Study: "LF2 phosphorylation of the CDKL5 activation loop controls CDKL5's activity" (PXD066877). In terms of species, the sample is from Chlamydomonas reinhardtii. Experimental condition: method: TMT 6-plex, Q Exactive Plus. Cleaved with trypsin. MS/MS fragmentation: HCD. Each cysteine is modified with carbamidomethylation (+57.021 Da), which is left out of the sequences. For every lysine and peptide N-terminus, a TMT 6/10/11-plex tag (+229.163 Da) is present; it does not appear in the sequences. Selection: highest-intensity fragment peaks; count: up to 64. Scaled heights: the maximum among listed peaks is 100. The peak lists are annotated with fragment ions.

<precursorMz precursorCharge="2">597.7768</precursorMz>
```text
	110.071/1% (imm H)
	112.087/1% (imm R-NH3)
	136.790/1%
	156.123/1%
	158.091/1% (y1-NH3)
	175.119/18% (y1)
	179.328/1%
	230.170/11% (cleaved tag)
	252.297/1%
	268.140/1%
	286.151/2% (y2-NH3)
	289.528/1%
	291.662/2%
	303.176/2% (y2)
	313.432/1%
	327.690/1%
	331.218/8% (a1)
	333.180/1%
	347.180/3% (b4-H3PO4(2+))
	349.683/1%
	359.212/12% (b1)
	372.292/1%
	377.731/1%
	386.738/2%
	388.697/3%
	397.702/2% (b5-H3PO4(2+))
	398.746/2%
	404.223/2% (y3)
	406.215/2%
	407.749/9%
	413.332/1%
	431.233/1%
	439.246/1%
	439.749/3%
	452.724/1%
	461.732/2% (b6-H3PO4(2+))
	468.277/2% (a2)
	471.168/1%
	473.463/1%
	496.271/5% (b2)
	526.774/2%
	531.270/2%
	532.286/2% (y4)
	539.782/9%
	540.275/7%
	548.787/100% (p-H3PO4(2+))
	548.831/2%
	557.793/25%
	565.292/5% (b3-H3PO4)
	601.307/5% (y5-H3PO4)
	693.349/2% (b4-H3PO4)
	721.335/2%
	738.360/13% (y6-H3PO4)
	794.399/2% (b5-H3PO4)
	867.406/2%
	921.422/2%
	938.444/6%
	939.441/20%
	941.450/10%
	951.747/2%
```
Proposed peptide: EHS[Phospho]QTQR
Chance of being right: 99%
PTMs: phosphorylation on S3
Theoretical neutral mass: 1193.5393 Da
Precursor error: -0.2 ppm
Cleavages seen: 6 of 6
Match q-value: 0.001
Precursor neutral mass: 1193.539 Da
Order not fixed by the main ion series: none